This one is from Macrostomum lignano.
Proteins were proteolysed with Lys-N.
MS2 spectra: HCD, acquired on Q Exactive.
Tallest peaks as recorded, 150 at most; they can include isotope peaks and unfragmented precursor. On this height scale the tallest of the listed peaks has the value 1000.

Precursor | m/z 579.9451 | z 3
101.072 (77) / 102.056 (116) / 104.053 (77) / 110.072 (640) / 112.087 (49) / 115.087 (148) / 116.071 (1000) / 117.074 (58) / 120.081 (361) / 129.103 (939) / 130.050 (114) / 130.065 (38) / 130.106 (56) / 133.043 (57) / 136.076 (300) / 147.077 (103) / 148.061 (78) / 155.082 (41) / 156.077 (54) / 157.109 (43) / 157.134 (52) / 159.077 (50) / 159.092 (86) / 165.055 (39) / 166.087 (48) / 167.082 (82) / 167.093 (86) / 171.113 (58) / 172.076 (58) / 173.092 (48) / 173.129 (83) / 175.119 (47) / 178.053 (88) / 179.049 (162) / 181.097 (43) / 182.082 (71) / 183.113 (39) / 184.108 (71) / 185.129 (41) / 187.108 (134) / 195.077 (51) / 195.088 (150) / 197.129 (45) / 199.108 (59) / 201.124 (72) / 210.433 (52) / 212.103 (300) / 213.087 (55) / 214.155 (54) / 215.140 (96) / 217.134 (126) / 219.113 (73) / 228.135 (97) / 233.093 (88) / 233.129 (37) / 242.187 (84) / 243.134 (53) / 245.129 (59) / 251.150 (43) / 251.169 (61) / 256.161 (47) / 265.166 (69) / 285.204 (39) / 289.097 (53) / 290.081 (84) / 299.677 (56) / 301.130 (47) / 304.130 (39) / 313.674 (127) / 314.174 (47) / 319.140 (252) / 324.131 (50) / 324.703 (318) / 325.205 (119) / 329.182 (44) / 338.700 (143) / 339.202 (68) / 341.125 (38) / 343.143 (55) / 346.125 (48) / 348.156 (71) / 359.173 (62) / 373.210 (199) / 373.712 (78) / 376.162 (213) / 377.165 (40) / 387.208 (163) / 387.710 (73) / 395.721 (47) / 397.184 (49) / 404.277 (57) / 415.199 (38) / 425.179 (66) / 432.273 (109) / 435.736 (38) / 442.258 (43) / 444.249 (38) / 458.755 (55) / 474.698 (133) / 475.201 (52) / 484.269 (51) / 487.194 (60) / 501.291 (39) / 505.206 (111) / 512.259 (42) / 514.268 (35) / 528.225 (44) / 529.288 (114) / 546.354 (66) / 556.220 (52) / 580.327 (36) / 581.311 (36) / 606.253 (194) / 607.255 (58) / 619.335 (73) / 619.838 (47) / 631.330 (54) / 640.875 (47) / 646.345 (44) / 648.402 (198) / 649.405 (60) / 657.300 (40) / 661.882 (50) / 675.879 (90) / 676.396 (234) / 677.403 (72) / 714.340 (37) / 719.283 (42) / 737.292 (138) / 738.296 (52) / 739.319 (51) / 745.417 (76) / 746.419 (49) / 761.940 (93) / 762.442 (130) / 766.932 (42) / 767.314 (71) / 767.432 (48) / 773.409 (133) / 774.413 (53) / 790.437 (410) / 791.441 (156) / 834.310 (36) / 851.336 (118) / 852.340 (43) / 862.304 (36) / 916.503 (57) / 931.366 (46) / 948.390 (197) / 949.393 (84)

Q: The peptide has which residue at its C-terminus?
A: Tyrosine, i.e. Y.

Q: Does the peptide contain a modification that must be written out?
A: No, none to report.

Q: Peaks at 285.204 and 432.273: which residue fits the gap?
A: The gap comes to 147.069. The residue that fits is phenylalanine (F), residue mass 147.068.

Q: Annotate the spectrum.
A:
  182.082 y1 +Y
  319.140 y2 +H
  376.162 y3 +G
  505.206 y4 +E
  606.253 y5 +T
  737.292 y6 +M
  851.336 y7 +N
  948.390 y8 +P
  474.698 y8++
  285.204 b2 +RK
  432.273 b3 +F
  265.166 b4++ +P
  676.396 b5 +F
  338.700 b5++
  790.437 b6 +N
  395.721 b6++
  444.249 b7++ +P
  301.130 y2-H2O
  487.194 y4-H2O
  719.283 y6-H2O
  834.310 y7-NH3
  931.366 y8-NH3
  256.161 b4-H2O++
  773.409 b6-NH3
  387.208 b6-NH3++
  435.736 b7-NH3++
  404.277 a3
  648.402 a5
  762.442 a6
  324.131 internal-EGH
  343.143 internal-PNM
  359.173 internal-PFN
  425.179 internal-TEGH
  102.056 imm E
  104.053 imm M
  110.072 imm H
  112.087 imm R-NH3
  120.081 imm F
  136.076 imm Y
  339.202 b5++ isotope
  377.165 y3 isotope
  387.710 b6-NH3++ isotope
  475.201 y8++ isotope
  607.255 y5 isotope
  649.405 a5 isotope
  677.403 b5 isotope
  738.296 y6 isotope
  774.413 b6-NH3 isotope
  791.441 b6 isotope
  852.340 y7 isotope
  949.393 y8 isotope

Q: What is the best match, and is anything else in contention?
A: RKFPFNPNMTEGHY
Probability: 0.99